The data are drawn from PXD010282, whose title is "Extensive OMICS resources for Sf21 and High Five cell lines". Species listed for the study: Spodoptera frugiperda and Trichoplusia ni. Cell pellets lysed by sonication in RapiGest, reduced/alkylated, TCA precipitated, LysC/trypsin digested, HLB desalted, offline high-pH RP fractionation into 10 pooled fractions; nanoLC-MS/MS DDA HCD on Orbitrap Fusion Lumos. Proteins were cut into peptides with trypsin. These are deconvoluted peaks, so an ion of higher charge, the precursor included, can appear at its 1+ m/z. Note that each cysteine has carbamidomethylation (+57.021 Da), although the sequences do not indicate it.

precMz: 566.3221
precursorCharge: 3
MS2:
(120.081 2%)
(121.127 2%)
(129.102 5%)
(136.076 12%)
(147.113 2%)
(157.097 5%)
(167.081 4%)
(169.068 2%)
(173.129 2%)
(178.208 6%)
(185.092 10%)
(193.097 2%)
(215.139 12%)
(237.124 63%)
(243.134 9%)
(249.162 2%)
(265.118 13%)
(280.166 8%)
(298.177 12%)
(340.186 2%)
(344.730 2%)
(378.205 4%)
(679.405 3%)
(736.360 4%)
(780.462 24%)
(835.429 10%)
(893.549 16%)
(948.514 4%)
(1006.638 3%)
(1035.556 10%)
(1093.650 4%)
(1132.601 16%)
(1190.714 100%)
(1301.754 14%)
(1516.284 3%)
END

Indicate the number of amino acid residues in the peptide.
Length: 14 residues.

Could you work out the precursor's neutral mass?
1695.944 Da. Working: subtract the proton mass 1.00728 from the m/z, then multiply by 3.

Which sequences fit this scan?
{"TYLEPSIITQLYKK": "confident"}

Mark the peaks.
129.102 (y1-H2O+) | 136.076 (imm(Y)) | 147.113 (y1+) | 157.097 (internal PS-CO) | 167.081 (internal PS-H2O) | 185.092 (internal PS) | 215.139 (internal IT) | 237.124 (a2+) | 243.134 (internal LE) | 265.118 (b2+) | 280.166 (internal PSI-H2O) | 298.177 (internal PSI) | 340.186 (internal LEP) | 378.205 (b3+) | 679.405 (y5+) | 780.462 (y6+) | 893.549 (y7+) | 1006.638 (y8+) | 1093.650 (y9+) | 1190.714 (y10+) | 1301.754 (y11-H2O+)